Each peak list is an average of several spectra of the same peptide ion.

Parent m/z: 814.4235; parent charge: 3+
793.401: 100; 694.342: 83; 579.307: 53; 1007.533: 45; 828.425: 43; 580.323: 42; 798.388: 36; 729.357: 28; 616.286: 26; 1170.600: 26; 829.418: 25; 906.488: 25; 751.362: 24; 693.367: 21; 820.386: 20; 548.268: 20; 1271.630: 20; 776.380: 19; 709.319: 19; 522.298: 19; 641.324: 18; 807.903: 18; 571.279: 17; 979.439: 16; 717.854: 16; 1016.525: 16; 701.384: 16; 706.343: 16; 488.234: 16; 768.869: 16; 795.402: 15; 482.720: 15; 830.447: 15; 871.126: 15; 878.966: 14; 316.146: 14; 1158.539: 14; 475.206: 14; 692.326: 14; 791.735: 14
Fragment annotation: 522.298 -> y4; 579.307 -> y5; 694.342 -> y6; 793.401 -> y7; 906.488 -> y8; 1007.533 -> y9; 1170.600 -> y10; 488.234 -> b5; 616.286 -> b6; 729.357 -> b7; 828.425 -> b8; 1158.539 -> b11; 1271.630 -> b12; 776.380 -> y7-17; 798.388 -> y14-18(2+); 316.146 -> int SDL; 829.418 -> b8 M+1
ID: ATSDLQLVQSDLYTLVDGFVTR (confidence 0.99)
Chemical formula: C108H173N27O37
Residues whose order the peaks leave open: A1-L5, Q9-D11, F19-R22

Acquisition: The sample was obtained from Zea mays. Fragmentation was carried out by CID.